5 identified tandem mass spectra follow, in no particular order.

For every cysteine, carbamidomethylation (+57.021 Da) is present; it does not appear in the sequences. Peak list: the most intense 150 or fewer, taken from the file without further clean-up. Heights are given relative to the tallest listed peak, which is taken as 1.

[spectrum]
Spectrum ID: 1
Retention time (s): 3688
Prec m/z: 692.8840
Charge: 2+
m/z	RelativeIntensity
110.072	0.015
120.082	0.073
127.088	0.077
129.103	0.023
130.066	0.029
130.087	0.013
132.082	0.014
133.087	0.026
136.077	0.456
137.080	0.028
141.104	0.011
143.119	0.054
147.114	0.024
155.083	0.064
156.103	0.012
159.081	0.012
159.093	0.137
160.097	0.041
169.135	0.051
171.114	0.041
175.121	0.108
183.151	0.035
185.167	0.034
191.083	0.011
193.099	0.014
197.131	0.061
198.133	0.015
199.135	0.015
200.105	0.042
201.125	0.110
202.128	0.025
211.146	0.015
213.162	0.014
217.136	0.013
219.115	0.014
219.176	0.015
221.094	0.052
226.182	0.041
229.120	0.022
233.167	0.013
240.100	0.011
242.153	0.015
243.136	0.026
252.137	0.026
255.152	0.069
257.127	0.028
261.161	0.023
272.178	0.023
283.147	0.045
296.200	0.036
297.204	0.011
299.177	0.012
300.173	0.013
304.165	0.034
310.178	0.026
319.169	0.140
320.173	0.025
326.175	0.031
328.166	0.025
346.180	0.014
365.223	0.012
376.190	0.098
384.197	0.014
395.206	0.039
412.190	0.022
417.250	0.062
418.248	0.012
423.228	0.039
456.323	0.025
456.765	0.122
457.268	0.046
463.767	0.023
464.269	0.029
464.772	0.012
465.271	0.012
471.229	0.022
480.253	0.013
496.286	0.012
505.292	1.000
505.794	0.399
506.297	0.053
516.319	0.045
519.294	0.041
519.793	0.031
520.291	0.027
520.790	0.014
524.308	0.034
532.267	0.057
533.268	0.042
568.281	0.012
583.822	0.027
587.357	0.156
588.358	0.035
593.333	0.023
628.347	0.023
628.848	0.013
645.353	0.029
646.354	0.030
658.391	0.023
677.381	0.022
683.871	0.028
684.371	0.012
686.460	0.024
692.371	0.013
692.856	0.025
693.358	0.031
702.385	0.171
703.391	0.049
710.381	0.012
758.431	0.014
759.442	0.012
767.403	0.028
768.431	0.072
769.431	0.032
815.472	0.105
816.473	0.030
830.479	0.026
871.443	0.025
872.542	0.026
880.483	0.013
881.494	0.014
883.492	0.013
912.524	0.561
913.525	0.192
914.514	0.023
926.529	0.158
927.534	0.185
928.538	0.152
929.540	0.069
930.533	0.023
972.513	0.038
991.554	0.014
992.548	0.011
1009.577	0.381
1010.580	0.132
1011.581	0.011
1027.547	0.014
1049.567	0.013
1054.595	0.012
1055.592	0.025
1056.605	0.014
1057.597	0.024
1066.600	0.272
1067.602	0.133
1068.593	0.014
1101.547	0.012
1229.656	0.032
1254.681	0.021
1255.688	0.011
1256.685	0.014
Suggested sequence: [+42.0106]-LYGPPLDAVLER
Confidence: high, 99%
Elemental formula: C64H101N15O19
Observed mass: 1383.753 Da
Fragment annotation: 175.121 (y1); 304.165 (y2); 417.250 (y3); 516.319 (y4); 587.357 (y5); 702.385 (y6); 815.472 (y7); 912.524 (y8); 456.765 (y8++); 1009.577 (y9); 505.292 (y9++); 1066.600 (y10); 1229.656 (y11); 156.103 (b1); 319.169 (b2); 376.190 (b3); 496.286 (y9-H2O++); 1049.567 (y10-NH3); 127.088 (internal GP-CO); 143.119 (internal AV-CO); 155.083 (internal GP); 171.114 (internal AV); 183.151 (internal PL-CO); 185.167 (internal VL-CO); 193.099 (internal YG-CO); 201.125 (internal LD-CO); 211.146 (internal PL); 213.162 (internal VL); 221.094 (internal YG); 229.120 (internal LD); 243.136 (internal LE); 252.137 (internal GPP); 326.175 (internal PLD); 365.223 (internal GPPL); 423.228 (internal PPLD); 593.333 (internal PPLDAV); 136.077 (imm. Y); 137.080 (imm. Y 13C); 202.128 (internal LD-CO 13C); 320.173 (b2 13C); 457.268 (y8++ 13C); 505.794 (y9++ 13C); 506.297 (y9++ 13C2); 588.358 (y5 13C); 703.391 (y6 13C); 816.473 (y7 13C); 913.525 (y8 13C); 1010.580 (y9 13C); 1011.581 (y9 13C2); 1067.602 (y10 13C)

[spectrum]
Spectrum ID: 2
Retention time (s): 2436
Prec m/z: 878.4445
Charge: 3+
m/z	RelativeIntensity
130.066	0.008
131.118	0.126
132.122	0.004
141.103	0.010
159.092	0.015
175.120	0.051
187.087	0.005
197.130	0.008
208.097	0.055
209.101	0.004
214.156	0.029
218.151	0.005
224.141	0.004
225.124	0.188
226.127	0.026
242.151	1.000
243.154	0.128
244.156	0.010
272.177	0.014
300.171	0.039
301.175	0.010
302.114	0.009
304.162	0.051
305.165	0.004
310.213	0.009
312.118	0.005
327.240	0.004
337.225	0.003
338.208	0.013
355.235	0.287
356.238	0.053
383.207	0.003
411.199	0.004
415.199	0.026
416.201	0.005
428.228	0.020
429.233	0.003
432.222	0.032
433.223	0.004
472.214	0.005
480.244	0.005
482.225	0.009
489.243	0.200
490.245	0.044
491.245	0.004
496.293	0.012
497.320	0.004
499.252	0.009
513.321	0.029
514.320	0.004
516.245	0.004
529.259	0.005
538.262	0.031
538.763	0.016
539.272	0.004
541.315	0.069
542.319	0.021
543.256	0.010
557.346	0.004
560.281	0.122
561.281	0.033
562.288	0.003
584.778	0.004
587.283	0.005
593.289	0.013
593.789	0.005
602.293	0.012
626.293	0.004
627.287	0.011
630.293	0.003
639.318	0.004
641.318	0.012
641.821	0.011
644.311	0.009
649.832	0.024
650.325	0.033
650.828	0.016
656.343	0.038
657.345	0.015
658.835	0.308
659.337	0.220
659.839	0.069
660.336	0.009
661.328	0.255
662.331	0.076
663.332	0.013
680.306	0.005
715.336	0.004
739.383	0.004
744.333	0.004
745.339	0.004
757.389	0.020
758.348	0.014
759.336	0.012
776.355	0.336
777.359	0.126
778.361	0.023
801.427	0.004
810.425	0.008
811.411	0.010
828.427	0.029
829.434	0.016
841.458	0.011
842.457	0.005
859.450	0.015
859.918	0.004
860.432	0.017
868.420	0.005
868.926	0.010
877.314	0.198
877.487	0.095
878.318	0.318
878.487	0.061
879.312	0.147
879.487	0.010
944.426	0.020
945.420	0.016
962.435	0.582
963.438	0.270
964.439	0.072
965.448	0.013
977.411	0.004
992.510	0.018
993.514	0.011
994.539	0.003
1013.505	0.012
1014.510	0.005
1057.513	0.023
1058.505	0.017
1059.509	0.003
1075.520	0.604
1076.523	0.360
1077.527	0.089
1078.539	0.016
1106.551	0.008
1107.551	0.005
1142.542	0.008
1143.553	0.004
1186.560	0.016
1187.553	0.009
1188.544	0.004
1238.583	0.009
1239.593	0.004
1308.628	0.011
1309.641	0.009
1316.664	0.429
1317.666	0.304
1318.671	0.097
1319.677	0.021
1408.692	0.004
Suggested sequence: [+42.0106]-ERFEVLGIPFSLQLWDTAGQER
Confidence: fairly high, 90%
Elemental formula: C120H181N31O36
Observed mass: 2632.312 Da
Fragment annotation: 175.120 (y1); 304.162 (y2); 432.222 (y3); 489.243 (y4); 560.281 (y5); 661.328 (y6); 776.355 (y7); 962.435 (y8); 1075.520 (y9); 538.262 (y9++); 602.293 (y10++); 1316.664 (y11); 658.835 (y11++); 415.199 (y3-NH3); 472.214 (y4-NH3); 543.256 (y5-NH3); 758.348 (y7-H2O); 759.336 (y7-NH3); 944.426 (y8-H2O); 1057.513 (y9-H2O); 529.259 (y9-H2O++); 1186.560 (y10-NH3); 593.289 (y10-H2O++); 649.832 (y11-H2O++); 650.325 (y11-NH3++); 428.228 (b7-H2O++); 300.171 (a2); 214.156 (internal LQ-CO); 242.151 (internal LQ); 302.114 (internal WD); 355.235 (internal LQL); 433.223 (internal RFE); 516.245 (internal LWDT); 541.315 (internal LQLW); 159.092 (imm. W); 243.154 (internal LQ 13C); 244.156 (internal LQ 13C2); 301.175 (a2 13C); 305.165 (y2 13C); 356.238 (internal LQL 13C); 416.201 (y3-NH3 13C); 490.245 (y4 13C); 491.245 (y4 13C2); 538.763 (y9++ 13C); 542.319 (internal LQLW 13C); 561.281 (y5 13C); 562.288 (y5 13C2); 593.789 (y10-H2O++ 13C); 650.828 (y11-NH3++ 13C); 659.337 (y11++ 13C); 659.839 (y11++ 13C2); 660.336 (y11++ 13C3); 662.331 (y6 13C); 663.332 (y6 13C2); 777.359 (y7 13C); 778.361 (y7 13C2); 963.438 (y8 13C); 964.439 (y8 13C2); 965.448 (y8 13C3); 1076.523 (y9 13C); 1077.527 (y9 13C2); 1078.539 (y9 13C3); 1317.666 (y11 13C); 1318.671 (y11 13C2); 1319.677 (y11 13C3)

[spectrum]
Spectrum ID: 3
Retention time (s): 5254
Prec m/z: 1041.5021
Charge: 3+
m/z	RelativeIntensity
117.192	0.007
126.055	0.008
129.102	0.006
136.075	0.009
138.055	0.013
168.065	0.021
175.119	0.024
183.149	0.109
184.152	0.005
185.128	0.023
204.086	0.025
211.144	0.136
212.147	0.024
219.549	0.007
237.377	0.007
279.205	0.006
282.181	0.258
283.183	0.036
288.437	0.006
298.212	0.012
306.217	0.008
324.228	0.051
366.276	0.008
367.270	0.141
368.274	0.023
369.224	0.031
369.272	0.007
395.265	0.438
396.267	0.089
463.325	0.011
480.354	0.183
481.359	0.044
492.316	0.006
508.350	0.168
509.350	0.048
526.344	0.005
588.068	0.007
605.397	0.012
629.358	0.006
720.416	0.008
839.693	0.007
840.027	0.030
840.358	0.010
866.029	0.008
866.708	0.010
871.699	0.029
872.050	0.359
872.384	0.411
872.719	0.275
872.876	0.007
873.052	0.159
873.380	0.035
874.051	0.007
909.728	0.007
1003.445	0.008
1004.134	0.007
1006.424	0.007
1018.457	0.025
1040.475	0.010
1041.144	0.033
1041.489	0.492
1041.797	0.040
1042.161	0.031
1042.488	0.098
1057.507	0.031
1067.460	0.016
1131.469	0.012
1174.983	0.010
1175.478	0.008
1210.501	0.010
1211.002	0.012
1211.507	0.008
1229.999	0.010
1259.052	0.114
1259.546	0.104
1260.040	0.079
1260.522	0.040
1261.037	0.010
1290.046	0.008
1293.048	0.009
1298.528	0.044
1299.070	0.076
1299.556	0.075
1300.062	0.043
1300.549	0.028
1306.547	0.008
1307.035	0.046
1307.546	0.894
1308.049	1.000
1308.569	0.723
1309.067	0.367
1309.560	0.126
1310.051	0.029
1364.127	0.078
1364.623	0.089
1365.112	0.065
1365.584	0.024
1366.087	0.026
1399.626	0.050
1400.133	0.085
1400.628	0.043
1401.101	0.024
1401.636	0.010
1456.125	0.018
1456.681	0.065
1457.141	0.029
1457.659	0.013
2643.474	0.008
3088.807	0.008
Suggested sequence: LPLALPPASQGCSSGGGGGGGGGSSAGGSGNSRPPR via the M+1 peak
Confidence: fairly high, 90%
Elemental formula: C125H205N45O47S
Observed mass: 3121.484 Da (M+1 peak)
Fragment annotation: 175.119 (y1); 369.224 (y3); 1067.460 (y26++); 1131.469 (y27++); 1174.983 (y28++); 1210.501 (y29++); 1259.052 (y30++); 1307.546 (y31++); 1364.127 (y32++); 1399.626 (y33++); 211.144 (b2); 324.228 (b3); 395.265 (b4); 508.350 (b5); 605.397 (b6); 1299.070 (y31-NH3++); 306.217 (b3-H2O); 183.149 (a2); 367.270 (a4); 480.354 (a5); 282.181 (internal PLA); 298.212 (internal LAL); 492.316 (internal PLALP); 184.152 (a2 13C); 212.147 (b2 13C); 283.183 (internal PLA 13C); 368.274 (a4 13C); 396.267 (b4 13C); 481.359 (a5 13C); 509.350 (b5 13C); 1175.478 (y28++ 13C); 1211.002 (y29++ 13C); 1211.507 (y29++ 13C2); 1259.546 (y30++ 13C); 1260.040 (y30++ 13C2); 1308.049 (y31++ 13C); 1364.623 (y32++ 13C); 1400.133 (y33++ 13C); 1400.628 (y33++ 13C2)

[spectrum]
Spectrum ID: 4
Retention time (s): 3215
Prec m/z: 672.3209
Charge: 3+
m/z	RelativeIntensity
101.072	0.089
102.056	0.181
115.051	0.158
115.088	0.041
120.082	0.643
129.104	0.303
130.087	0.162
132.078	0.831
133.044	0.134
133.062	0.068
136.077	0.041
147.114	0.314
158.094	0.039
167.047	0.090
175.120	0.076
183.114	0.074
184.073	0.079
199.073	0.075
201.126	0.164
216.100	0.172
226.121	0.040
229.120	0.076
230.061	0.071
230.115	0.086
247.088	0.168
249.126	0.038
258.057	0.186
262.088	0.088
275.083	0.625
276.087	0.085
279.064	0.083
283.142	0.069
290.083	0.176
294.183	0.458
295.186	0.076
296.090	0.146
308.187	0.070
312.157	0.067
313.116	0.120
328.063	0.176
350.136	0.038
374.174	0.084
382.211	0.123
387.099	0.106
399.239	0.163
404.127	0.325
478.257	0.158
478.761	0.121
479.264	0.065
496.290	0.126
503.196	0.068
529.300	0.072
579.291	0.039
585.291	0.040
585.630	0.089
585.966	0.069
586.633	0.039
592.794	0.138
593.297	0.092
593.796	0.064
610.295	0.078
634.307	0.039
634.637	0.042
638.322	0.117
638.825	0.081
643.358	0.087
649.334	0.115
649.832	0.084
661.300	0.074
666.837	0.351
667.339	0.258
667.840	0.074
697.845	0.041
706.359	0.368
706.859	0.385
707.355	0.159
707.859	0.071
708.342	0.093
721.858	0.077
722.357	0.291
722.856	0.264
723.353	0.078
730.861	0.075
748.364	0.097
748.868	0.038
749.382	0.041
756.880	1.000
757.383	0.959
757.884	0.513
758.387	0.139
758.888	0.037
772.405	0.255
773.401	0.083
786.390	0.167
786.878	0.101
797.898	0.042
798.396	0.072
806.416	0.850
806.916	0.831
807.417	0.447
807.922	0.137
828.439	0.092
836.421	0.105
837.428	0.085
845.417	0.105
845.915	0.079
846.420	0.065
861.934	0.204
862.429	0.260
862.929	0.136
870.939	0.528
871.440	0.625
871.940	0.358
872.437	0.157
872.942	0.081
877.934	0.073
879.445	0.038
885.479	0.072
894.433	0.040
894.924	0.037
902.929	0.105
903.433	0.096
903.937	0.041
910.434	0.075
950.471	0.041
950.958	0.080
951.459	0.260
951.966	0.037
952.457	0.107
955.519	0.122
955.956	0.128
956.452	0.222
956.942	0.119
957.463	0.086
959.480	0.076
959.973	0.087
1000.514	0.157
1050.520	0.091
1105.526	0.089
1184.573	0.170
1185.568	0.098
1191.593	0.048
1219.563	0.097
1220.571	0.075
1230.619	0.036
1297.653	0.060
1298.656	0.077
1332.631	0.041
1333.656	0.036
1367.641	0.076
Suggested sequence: NCEVTNLNDYRENVFK
Confidence: high, 99%
Elemental formula: C85H131N25O30S
Observed mass: 2013.941 Da
Fragment annotation: 147.114 (y1); 294.183 (y2); 478.257 (y7++); 1184.573 (y9); 592.794 (y9++); 1297.653 (y10); 649.334 (y10++); 706.359 (y11++); 756.880 (y12++); 806.416 (y13++); 870.939 (y14++); 950.958 (y15++); 634.307 (y15+++); 275.083 (b2); 404.127 (b3); 503.196 (b4); 129.104 (y1-H2O); 130.087 (y1-NH3); 697.845 (y11-NH3++); 748.364 (y12-NH3++); 797.898 (y13-NH3++); 861.934 (y14-H2O++); 862.429 (y14-NH3++); 258.057 (b2-NH3); 387.099 (b3-NH3); 247.088 (a2); 183.114 (internal VT-H2O); 201.126 (internal VT); 216.100 (internal TN); 229.120 (internal EV); 262.088 (internal CE-CO); 290.083 (internal CE); 102.056 (imm. E); 120.082 (imm. F); 133.044 (imm. C(cam)); 136.077 (imm. Y); 276.087 (b2 13C); 295.186 (y2 13C); 478.761 (y7++ 13C); 479.264 (y7++ 13C2); 593.297 (y9++ 13C); 593.796 (y9++ 13C2); 634.637 (y15+++ 13C); 649.832 (y10++ 13C); 706.859 (y11++ 13C); 707.355 (y11++ 13C2); 707.859 (y11++ 13C3); 748.868 (y12-NH3++ 13C); 757.383 (y12++ 13C); 757.884 (y12++ 13C2); 758.387 (y12++ 13C3); 798.396 (y13-NH3++ 13C); 806.916 (y13++ 13C); 807.417 (y13++ 13C2); 807.922 (y13++ 13C3); 862.929 (y14-NH3++ 13C); 871.440 (y14++ 13C); 871.940 (y14++ 13C2); 872.437 (y14++ 13C3); 1185.568 (y9 13C); 1298.656 (y10 13C)

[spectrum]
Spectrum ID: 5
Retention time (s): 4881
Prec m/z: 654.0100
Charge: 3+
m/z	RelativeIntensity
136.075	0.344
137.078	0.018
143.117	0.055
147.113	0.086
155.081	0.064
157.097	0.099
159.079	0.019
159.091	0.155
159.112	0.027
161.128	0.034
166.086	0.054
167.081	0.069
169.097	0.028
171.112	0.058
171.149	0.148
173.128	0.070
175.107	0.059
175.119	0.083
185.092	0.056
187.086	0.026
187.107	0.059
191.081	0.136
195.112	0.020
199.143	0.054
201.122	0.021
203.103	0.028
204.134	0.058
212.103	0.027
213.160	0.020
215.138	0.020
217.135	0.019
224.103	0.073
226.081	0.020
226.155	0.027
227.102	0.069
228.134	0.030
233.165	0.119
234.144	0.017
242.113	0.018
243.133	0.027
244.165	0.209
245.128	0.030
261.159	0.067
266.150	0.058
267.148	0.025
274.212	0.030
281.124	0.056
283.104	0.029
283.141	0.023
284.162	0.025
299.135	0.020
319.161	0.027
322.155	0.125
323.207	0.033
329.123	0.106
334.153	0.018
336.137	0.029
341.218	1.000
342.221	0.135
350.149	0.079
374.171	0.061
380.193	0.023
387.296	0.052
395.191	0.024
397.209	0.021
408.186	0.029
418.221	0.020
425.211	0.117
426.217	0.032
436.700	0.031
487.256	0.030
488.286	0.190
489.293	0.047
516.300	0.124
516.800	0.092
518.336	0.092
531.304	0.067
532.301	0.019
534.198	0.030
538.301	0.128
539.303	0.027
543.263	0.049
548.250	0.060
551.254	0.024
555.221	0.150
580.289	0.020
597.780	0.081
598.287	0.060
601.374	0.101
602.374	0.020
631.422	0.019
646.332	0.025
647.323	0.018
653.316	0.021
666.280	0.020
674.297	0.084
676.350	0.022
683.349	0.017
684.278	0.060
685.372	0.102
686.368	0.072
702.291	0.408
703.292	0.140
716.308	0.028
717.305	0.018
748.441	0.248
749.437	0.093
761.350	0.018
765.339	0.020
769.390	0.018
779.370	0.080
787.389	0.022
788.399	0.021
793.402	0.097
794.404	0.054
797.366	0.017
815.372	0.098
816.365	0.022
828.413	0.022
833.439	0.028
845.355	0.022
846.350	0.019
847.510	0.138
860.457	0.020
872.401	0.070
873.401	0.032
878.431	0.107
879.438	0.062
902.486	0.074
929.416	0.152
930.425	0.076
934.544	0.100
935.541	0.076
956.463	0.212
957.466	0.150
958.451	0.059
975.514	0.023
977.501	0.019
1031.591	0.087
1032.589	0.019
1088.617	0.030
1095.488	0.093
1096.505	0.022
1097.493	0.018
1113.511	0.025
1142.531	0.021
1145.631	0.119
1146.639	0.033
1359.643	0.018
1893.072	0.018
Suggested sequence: CPAPEFLGGPSVFLFPPK
Confidence: fairly high, 90%
Elemental formula: C95H138N20O23S
Observed mass: 1959.008 Da
Fragment annotation: 147.113 (y1); 244.165 (y2); 341.218 (y3); 171.112 (y3++); 488.286 (y4); 601.374 (y5); 748.441 (y6); 847.510 (y7); 934.544 (y8); 1031.591 (y9); 516.300 (y9++); 1088.617 (y10); 1145.631 (y11); 329.123 (b3); 555.221 (b5); 702.291 (b6); 815.372 (b7); 872.401 (b8); 929.416 (b9); 1113.511 (b11); 1359.643 (b13); 226.155 (y2-H2O); 323.207 (y3-H2O); 684.278 (b6-H2O); 797.366 (b7-H2O); 1095.488 (b11-H2O); 674.297 (a6); 155.081 (internal GP); 157.097 (internal PS-CO); 159.112 (internal SV-CO); 167.081 (internal PS-H2O); 169.097 (internal PA); 185.092 (internal PS); 187.107 (internal SV); 195.112 (internal PP); 212.103 (internal GGP); 217.135 (internal FP-CO); 224.103 (internal GPS-H2O); 227.102 (internal PE); 228.134 (internal LGG); 233.165 (internal FL-CO); 242.113 (internal GPS); 245.128 (internal FP); 261.159 (internal FL); 266.150 (internal PAP); 284.162 (internal PSV); 299.135 (internal GGPS); 374.171 (internal PEF); 395.191 (internal PAPE); 487.256 (internal PEFL); 342.221 (y3 13C); 489.293 (y4 13C); 516.800 (y9++ 13C); 602.374 (y5 13C); 703.292 (b6 13C); 749.437 (y6 13C); 873.401 (b8 13C); 930.425 (b9 13C); 935.541 (y8 13C); 1032.589 (y9 13C); 1146.639 (y11 13C)

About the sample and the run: Species sampled: Homo sapiens. Fragmentation technique: HCD.